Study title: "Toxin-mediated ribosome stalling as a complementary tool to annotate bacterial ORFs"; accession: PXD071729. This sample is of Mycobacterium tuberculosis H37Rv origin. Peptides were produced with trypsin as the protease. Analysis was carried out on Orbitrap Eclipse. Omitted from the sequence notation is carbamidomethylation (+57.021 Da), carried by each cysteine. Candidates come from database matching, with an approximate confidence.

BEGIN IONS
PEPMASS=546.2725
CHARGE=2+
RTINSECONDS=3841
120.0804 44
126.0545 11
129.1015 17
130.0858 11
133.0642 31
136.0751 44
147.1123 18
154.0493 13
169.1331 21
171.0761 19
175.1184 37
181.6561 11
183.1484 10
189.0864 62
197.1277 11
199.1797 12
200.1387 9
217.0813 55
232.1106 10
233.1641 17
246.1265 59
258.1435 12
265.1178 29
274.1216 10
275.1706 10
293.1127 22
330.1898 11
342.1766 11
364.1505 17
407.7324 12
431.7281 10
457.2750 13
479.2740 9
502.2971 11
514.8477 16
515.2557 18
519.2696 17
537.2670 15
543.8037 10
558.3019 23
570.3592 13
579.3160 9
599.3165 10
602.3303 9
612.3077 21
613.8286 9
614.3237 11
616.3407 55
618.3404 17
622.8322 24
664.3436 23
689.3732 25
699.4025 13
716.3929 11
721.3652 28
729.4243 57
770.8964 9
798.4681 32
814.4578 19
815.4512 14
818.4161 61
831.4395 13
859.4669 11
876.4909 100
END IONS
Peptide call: CIEAVLACR [99%]
PTMs: only the fixed ones; Theoretical neutral mass: 1090.5263 Da; Precursor mass error: +3.8 ppm; Cleavages seen: 5 of 8; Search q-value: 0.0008; Source protein: DNA polymerase III subunit delta' (Rv3644c, O06363); Position in protein: 368-376; Observed mass: 1090.530 Da; Residues whose order the peaks leave open: C1-I2, L6-C8
Peak annotations: y1 at 175.1184, y4 at 519.2696, y5 at 618.3404, y6 at 689.3732, y7 at 818.4161, b2 at 274.1216, a2 at 246.1265, parent-H2O++ at 537.2670
Looks chimeric with: SEFLNNLQK (2+, m/z 546.79): y1 at 147.1123, b2 at 217.0813, y2 at 275.1706, b3 at 364.1505, y4 at 502.2971, y5 at 616.3407, y6 at 729.4243, y7 at 876.4909